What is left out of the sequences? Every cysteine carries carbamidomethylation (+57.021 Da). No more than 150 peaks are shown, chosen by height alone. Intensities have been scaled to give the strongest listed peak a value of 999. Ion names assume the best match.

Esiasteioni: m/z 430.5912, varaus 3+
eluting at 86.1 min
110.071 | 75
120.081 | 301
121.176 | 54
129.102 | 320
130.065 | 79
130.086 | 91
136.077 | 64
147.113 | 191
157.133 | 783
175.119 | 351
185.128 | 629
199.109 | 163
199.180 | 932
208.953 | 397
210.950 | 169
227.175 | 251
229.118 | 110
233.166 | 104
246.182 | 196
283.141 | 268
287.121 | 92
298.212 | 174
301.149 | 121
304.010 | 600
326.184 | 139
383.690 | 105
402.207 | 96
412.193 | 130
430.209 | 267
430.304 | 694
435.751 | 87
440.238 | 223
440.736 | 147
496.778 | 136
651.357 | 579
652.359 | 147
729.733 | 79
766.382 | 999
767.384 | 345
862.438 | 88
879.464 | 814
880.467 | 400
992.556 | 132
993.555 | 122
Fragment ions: Imm-F 120.081, internal LA-CO 157.133, y1 175.119, internal LA 185.128, a2 199.180, b2 227.175, internal LD 229.118, b3 298.212, y5²⁺ 326.184, y6²⁺ 383.690, y7²⁺ 440.238, y7²⁺ M+1 440.736, y8²⁺ 496.778, y5 651.357, y5 M+1 652.359, y6 766.382, y6 M+1 767.384, y7-NH3 862.438, y7 879.464, y7 M+1 880.467, y8 992.556, y8 M+1 993.555
Sequence: ILALLDSNFKR
Assignment confidence: 99%
Other contenders: none
Mass error: +1.1 ppm; Taxon: Helicobacter cinaedi; Measured neutral mass: 1288.752 Da

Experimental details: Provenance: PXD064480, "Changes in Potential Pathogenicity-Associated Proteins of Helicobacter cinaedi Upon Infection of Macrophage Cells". organism=Helicobacter cinaedi CCUG 18818 = ATCC BAA-847. Experimental condition: strain: ATCC BAA-847. Proteins were cut into peptides with trypsin. MS used: Q Exactive HF.